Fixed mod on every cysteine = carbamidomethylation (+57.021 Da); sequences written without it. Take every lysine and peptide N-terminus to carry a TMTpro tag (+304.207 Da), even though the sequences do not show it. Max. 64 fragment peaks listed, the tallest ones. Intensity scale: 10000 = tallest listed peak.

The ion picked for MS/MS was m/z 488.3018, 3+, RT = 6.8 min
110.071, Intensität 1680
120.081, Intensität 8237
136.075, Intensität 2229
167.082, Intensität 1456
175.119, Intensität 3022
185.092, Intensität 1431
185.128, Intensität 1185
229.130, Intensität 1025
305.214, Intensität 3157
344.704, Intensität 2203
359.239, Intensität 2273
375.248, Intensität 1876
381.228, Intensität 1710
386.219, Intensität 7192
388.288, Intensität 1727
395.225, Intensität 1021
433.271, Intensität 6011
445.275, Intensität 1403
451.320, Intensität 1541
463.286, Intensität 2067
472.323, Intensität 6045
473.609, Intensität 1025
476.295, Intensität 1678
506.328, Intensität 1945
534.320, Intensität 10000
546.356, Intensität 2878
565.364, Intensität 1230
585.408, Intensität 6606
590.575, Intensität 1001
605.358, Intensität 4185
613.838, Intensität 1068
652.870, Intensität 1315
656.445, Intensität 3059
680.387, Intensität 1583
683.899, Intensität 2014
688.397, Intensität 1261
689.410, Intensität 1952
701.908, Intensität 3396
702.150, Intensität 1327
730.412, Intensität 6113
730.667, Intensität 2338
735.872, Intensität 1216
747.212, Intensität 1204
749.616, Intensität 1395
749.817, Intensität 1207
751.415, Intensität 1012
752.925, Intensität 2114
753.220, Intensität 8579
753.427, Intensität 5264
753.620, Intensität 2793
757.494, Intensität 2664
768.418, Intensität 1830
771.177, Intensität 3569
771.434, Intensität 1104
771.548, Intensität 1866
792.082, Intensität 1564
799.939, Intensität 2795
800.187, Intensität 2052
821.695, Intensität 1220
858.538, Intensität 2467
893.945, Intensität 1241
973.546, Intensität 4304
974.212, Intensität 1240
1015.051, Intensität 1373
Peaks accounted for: {"175.119": "y1", "229.130": "y2-NH3", "305.214": "cleaved tag", "359.239": "y3", "445.275": "b2-H2O", "463.286": "b2", "472.323": "y4", "506.328": "a3", "534.320": "b3", "585.408": "y5", "605.358": "b4", "656.445": "y6", "688.397": "b5-H2O", "757.494": "y7", "858.538": "y8"}
Top candidate: ASAATTAILIAR
Chance of being right: 99%
Lower-ranked matches: none in contention
Formula: C58[13C]7H116N16[15N]2O19
Theoretical neutral mass: 1461.8840 Da
Error: -0.3 ppm
Taxon: Homo sapiens
Observed mass: 1461.884 Da
Stretches of unproven order: A1-S2, I10-A11

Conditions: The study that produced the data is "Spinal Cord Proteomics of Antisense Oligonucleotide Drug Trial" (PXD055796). Material from Homo sapiens was analysed. Recorded for this sample: run type: fraction series; material: spinal cord tissue; extract: high-pH reversed-phase peptide fraction; fraction: 06. Peptides were produced with trypsin as the protease. The spectra come from Orbitrap Astral, and fragmentation was by HCD.